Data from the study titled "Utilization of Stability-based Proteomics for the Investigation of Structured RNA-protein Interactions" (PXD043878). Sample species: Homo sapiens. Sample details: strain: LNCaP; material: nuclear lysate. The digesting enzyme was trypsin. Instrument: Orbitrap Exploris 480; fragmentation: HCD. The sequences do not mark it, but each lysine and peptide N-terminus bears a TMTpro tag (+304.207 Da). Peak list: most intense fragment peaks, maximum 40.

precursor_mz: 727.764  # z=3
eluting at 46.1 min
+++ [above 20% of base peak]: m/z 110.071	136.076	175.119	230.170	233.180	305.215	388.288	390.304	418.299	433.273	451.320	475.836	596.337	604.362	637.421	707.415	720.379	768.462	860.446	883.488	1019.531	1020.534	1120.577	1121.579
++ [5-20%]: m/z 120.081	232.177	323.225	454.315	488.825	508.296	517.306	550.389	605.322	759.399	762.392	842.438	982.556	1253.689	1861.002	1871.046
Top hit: IGEKYVDMSVK (confidence 99%)
Modified residues: only the fixed ones
Calculated mass: 2180.2697 Da
Intensity explained: 39%
Bond coverage: 8 of 10
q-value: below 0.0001
Order taken from the database: G2-E3, K4-Y5
Ions assigned:
imm Y 136.076
cleaved tag 305.215
a1 390.304
b1 418.299
y1 451.320
y2 550.389
b3 604.362
y3 637.421
b7^2 707.415
y4 768.462
y5 883.488
y6 982.556